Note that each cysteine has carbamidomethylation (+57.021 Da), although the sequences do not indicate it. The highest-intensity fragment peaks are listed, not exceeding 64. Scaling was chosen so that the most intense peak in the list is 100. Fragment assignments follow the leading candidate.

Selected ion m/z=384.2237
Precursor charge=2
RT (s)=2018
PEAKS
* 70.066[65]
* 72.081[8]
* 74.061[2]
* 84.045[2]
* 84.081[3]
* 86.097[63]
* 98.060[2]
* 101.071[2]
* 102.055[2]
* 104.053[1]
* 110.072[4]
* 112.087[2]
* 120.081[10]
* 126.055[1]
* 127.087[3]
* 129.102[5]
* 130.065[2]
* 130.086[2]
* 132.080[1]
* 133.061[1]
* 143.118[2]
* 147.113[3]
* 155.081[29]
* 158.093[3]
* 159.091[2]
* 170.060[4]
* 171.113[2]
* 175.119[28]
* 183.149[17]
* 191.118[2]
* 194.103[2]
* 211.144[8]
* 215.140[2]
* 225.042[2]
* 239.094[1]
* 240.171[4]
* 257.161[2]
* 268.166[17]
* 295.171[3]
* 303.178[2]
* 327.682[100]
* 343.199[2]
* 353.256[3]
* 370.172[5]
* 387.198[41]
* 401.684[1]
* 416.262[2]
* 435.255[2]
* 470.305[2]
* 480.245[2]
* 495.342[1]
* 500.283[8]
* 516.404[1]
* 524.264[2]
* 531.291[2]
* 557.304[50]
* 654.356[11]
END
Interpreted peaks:
175.119 → y1 +R
387.198 → y3 +PD
500.283 → y4 +L
557.304 → y5 +G
654.356 → y6 +P
327.682 → y6++
211.144 → b2 +LP
268.166 → b3 +G
158.093 → y1-NH3
370.172 → y3-NH3
183.149 → a2
240.171 → a3
127.087 → internal-PG-CO
143.118 → internal-GL-CO
155.081 → internal-PG
171.113 → internal-GL
480.245 → internal-PGLPD
70.066 → imm. P
86.097 → imm. L/I
112.087 → imm. R-NH3
Suggested sequence: LPGLPDR
Estimated confidence: secure
Mods: none
Chemical formula: C34H58N10O10
Bonds covered: 5 of 6
Taxon: Frankia alni

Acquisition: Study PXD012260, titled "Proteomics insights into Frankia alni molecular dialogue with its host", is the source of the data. The biological material was derived from Frankia alni ACN14a. Conditions of this sample: strain: ACN14a. The proteins had been digested by trypsin. MS/MS acquired on Q Exactive.